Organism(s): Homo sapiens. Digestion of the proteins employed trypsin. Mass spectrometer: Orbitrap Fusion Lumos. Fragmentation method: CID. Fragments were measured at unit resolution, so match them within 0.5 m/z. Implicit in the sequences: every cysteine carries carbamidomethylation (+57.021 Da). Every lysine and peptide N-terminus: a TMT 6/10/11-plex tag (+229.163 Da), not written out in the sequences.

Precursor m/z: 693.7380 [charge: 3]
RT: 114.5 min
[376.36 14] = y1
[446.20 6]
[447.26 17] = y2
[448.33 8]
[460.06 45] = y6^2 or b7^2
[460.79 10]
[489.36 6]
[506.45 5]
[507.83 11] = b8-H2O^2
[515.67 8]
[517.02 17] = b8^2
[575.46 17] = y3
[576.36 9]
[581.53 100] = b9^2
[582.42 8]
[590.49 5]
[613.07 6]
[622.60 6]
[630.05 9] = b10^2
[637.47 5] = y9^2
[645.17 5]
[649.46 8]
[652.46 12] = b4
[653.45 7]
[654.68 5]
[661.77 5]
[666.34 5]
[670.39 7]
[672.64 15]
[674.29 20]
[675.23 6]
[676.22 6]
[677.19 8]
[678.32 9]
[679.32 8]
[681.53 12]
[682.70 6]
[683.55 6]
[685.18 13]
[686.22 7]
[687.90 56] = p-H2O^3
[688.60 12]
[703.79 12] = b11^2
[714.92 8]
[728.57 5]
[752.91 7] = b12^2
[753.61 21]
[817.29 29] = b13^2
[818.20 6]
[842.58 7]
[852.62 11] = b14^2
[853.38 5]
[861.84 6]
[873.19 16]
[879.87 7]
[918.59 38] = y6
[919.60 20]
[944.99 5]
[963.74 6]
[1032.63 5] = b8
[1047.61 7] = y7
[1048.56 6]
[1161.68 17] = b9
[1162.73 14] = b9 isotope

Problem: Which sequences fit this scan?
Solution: DGIHGPLLEPFVQAK
Assignment confidence: almost certain, 99%
Other contenders: none

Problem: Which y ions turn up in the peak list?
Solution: y1, y2, y3, y6, y7 and y9.

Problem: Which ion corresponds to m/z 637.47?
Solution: m/z 637.47 is due to y9^2, that is, the last 9 residues (LLEPFVQAK), charge 2+.

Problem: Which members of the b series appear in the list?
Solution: b4, b8, b9, b10, b11, b12, b13 and b14.

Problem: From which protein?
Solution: Non-receptor tyrosine-protein kinase TYK2 (TYK2, P29597), residues 449 to 463.